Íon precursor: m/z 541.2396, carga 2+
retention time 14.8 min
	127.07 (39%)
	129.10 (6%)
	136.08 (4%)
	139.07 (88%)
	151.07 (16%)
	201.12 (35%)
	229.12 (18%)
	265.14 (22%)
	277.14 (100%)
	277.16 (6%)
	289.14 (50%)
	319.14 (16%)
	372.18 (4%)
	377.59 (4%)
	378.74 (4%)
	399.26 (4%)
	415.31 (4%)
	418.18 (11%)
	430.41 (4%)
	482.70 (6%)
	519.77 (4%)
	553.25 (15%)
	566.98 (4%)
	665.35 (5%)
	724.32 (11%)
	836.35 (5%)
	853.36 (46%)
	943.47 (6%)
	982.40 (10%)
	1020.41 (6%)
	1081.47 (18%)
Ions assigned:
mz,ion
319.14,y(2)
553.25,y(4)
724.32,y(6)
853.36,y(7)
982.40,y(8)
229.12,b(2)
418.18,y(7)-H2O^2+
482.70,y(8)-H2O^2+
201.12,a(2)
1081.47,p
372.18,int PHH
136.08,Y immonium
Hits: {"VEEGNPHHY": 0.99}
Modified residues: none | Theoretical neutral mass: 1080.4625 Da | Precursor mass error: +2.0 ppm | Cleavages seen: 5 of 8 | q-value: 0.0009 | Species: Homo sapiens

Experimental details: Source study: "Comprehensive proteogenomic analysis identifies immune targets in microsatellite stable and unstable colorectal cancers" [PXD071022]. Species sampled: Homo sapiens. Recorded for this sample: material: primary tumor tissue (large intestine); clinical group: colorectal adenocarcinoma; extract: HLA class I peptides (W6/32 immunoprecipitation). Proteolytic digestion was not part of the sample preparation. Which instrument? Orbitrap Ascend.